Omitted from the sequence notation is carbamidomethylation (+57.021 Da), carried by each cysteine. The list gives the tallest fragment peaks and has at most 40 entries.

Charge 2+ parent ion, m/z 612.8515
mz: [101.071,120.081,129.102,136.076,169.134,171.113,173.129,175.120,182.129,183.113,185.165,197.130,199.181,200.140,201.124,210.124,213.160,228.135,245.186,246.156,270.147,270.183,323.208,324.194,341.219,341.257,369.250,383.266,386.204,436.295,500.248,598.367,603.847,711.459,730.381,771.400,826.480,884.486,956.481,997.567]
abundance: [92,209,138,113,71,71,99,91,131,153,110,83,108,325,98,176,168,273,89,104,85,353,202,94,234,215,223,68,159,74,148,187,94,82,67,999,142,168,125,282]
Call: QVIIPGELEAR, probability 99%
Mods: none | Formula: C54H93N15O17 | Mass error: +0.9 ppm | Share of listed intensity explained: 54% | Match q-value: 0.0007 | Protein: Sec23/Sec24 trunk domain-containing protein (AXG93_4601s1180, A0A176VYY2) | Taxon: Marchantia polymorpha | Neutral mass: 1223.688 Da | Order not fixed by the main ion series: Q1-V2, P5-E9
Annotated peaks:
m/z 101.071: a1
m/z 175.120: y1
m/z 185.165: int. VI-CO
m/z 200.140: a2
m/z 210.124: b2-H2O
m/z 213.160: int. VI
m/z 228.135: b2
m/z 246.156: y2
m/z 323.208: b3-H2O
m/z 324.194: b3-NH3
m/z 341.219: b3
m/z 386.204: y7++
m/z 436.295: b4-H2O
m/z 603.847: parent-H2O++
m/z 771.400: y7
m/z 884.486: y8
m/z 997.567: y9

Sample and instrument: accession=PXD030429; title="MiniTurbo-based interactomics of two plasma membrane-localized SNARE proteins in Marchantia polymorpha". Species sampled: Marchantia polymorpha. Enzyme used for proteolysis: trypsin. Instrument: Q Exactive, HCD.